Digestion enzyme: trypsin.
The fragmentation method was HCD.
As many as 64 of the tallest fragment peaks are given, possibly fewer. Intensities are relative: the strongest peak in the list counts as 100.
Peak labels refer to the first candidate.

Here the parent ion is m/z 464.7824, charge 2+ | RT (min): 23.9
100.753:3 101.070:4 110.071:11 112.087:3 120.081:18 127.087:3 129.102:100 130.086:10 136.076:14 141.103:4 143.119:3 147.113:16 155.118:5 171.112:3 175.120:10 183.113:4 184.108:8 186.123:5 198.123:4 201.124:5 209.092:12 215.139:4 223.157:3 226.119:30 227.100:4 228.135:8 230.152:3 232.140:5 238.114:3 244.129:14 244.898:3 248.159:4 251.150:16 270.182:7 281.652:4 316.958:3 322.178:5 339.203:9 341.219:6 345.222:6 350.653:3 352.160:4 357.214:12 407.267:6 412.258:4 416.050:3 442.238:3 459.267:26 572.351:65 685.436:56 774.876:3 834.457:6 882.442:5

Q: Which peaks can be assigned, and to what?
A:
m/z 175.120: y1
m/z 232.140: y2
m/z 345.222: y3
m/z 459.267: y4
m/z 572.351: y5
m/z 685.436: y6
m/z 407.267: y7^2+
m/z 244.129: b2
m/z 357.214: b3
m/z 442.238: y4-NH3
m/z 226.119: b2-H2O
m/z 227.100: b2-NH3
m/z 339.203: b3-H2O
m/z 143.119: internal IG-CO
m/z 171.112: internal IG
m/z 228.135: internal IN
m/z 341.219: internal LIN
m/z 112.087: R-NH3 immonium

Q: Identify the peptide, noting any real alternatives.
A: DKLINIGR
Reliability: confident, 99%
Alternatives: nothing close